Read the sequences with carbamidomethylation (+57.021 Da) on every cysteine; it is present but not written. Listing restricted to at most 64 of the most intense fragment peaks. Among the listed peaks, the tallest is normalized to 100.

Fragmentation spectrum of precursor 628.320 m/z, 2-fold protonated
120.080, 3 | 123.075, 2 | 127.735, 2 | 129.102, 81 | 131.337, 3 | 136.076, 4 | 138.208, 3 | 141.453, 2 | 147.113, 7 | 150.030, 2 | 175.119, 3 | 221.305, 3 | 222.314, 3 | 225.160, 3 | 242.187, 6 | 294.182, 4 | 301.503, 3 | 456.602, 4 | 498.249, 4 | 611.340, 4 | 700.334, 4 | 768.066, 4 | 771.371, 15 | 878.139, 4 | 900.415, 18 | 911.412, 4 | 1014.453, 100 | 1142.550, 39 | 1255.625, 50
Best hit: LKNEANEYFK
Est. probability: 99%
Alternative assignments: none close
Calculated monoisotopic mass: 1254.6245 Da
Explained intensity: 74%
Bonds covered: 7 of 9
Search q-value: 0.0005
Neutral mass: 1254.625 Da
Stretches of unproven order: N6-Y8
Ion assignments: 120.080 [imm. F], 129.102 [y1-H2O], 136.076 [imm. Y], 147.113 [y1], 225.160 [b2-NH3], 242.187 [b2], 294.182 [y2], 700.334 [y5], 771.371 [y6], 900.415 [y7], 1014.453 [y8], 1142.550 [y9]

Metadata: Organisms in this study: Spodoptera frugiperda and Trichoplusia ni. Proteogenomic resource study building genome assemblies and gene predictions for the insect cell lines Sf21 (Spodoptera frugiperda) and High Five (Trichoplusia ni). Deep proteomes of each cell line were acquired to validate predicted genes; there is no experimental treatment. Conditions of this sample: strain: High Five; material: cells; extract: tryptic peptides, high pH reversed-phase prefractionated; method: MaxQuant Andromeda peak list, HCD FTMS. Cleaved with trypsin. The peak lists were processed by MaxQuant, which moves fragments of known charge to their 1+ m/z.